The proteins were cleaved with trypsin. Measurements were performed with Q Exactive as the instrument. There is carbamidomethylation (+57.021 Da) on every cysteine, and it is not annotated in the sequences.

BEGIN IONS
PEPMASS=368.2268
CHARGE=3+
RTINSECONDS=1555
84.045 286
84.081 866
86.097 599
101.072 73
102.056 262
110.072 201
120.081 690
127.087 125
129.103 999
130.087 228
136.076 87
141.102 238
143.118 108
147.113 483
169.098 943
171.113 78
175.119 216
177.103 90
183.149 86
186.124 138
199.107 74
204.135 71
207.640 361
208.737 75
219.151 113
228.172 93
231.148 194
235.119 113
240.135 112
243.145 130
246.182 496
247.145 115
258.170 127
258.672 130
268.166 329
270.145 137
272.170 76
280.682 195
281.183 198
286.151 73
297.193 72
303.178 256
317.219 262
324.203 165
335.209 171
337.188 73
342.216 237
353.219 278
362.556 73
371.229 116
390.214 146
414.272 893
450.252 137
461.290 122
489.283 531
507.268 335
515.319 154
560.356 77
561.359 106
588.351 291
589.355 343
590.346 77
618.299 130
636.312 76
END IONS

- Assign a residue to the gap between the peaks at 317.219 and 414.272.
  The difference is 97.053, which corresponds to proline (P), residue mass 97.053.

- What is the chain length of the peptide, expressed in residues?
  11 residues in total.

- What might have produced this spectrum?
  GGKVFVTPAVK [99%]

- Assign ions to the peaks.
  84.081 (imm. K-NH3) | 120.081 (imm. F) | 129.103 (y1-H2O+) | 130.087 (y1-NH3+) | 147.113 (y1+) | 207.640 (y4++) | 228.172 (y2-H2O+) | 243.145 (b3+) | 246.182 (y2+) | 268.166 (PAV internal) | 270.145 (TPA internal) | 317.219 (y3+) | 324.203 (b4-H2O+) | 342.216 (b4+) | 414.272 (y4+) | 461.290 (a5+) | 489.283 (b5+) | 515.319 (y5+) | 560.356 (a6+) | 588.351 (b6+)